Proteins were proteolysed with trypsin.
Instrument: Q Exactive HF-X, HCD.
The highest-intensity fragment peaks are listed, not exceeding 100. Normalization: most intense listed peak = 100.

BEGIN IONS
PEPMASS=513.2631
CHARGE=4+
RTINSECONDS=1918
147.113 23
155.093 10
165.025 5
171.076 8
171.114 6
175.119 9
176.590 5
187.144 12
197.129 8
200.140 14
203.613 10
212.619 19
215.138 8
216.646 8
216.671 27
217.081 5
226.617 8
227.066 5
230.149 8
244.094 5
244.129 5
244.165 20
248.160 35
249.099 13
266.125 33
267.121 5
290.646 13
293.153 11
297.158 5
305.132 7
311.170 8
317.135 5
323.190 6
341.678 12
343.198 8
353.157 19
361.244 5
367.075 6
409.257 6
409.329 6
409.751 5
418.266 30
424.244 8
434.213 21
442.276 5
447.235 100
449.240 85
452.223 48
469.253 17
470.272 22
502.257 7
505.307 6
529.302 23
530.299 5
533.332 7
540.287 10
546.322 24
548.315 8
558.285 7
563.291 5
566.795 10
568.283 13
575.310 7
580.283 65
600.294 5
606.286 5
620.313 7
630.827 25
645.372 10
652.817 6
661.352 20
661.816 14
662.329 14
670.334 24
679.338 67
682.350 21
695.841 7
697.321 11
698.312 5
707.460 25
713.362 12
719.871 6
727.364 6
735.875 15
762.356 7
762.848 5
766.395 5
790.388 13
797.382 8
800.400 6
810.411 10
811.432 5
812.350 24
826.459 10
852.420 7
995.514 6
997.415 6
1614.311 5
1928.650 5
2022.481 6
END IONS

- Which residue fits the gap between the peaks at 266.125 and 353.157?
  The residue mass of serine (S) is 87.032, which matches the gap of 87.032.

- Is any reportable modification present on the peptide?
  No.

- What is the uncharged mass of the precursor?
  From (m/z − 1.00728) × 4 we get 2049.023 Da.

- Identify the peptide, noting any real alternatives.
  HQSVQLPREGQEDQGLTK (prob. 99%)

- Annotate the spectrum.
  y1 (147.113), b4 2+ (226.617), y2-H2O (230.149), y2 (248.160), b2-NH3 (249.099), b2 (266.125), b5 2+ (290.646), b3 (353.157), y3 (361.244), y4 (418.266), b4-H2O (434.213), b4 (452.223), y5-NH3 (529.302), y5 (546.322), b10-NH3 2+ (558.285), b10 2+ (566.795), int(PREGQ) (568.283), b5 (580.283), b11 2+ (630.827), y6 (661.352), y12-H2O 2+ (670.334), y12 2+ (679.338), int(PREGQE) (697.321), y13-NH3 2+ (727.364), y13 2+ (735.875), y7 (790.388)

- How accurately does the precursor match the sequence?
  The theoretical value, m/z 513.2633, yields a relative error of -0.3 ppm.

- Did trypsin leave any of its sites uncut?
  1; cleavage was missed after R8.